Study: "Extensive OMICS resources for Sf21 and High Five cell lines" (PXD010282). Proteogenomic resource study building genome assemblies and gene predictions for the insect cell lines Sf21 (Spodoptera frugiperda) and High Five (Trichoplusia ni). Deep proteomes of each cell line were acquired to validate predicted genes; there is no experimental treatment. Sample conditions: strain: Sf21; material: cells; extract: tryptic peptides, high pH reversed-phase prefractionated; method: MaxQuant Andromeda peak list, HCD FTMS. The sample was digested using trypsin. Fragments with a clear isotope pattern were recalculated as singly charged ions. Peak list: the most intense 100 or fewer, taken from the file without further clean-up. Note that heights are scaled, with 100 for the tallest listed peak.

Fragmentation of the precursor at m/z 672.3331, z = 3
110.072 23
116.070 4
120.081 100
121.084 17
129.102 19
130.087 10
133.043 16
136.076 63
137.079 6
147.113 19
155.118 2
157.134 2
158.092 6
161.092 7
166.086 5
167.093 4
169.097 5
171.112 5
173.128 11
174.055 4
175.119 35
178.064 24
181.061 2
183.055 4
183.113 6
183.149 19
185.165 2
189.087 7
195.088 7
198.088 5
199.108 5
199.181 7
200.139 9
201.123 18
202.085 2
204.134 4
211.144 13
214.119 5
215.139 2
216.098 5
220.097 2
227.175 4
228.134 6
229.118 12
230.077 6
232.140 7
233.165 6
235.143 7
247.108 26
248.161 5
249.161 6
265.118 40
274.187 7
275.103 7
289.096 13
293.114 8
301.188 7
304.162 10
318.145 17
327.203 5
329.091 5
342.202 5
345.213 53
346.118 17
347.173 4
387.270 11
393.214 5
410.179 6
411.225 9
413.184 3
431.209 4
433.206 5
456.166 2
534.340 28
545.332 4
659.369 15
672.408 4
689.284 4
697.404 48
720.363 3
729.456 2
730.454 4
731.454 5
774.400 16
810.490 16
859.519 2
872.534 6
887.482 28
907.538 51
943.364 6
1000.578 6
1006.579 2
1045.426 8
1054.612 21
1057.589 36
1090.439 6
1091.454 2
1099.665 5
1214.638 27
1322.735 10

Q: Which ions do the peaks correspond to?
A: 175.119 y1 +R | 274.187 y2 +V | 387.270 y3 +I | 534.340 y4 +F | 697.404 y5 +Y | 810.490 y6 +L | 907.538 y7 +P | 1054.612 y8 +F | 1214.638 y9 +C[Carbamidomethyl] | 293.114 b2 +EY | 158.092 y1-NH3 | 275.103 b2-H2O | 943.364 b8-H2O | 1090.439 b9-H2O | 265.118 a2 | 167.093 internal GH-CO | 183.149 internal PL-CO | 195.088 internal GH | 198.088 internal NT-H2O | 211.144 internal PL | 214.119 internal VN | 216.098 internal NT | 410.179 internal NTGH | 456.166 internal TGHC[Carbamidomethyl] | 110.072 imm. H | 120.081 imm. F | 133.043 imm. C(cam) | 136.076 imm. Y | 121.084 imm. F 13C | 137.079 imm. Y 13C

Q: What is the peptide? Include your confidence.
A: EYVNTGHC[Carbamidomethyl]FPLYFIVR
ID confidence: 0.99
Next best: n/a

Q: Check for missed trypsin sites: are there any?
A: Zero missed sites.

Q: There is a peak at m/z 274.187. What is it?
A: The signal at m/z 274.187 is annotated y2: the last 2 residues (VR), charge 1+.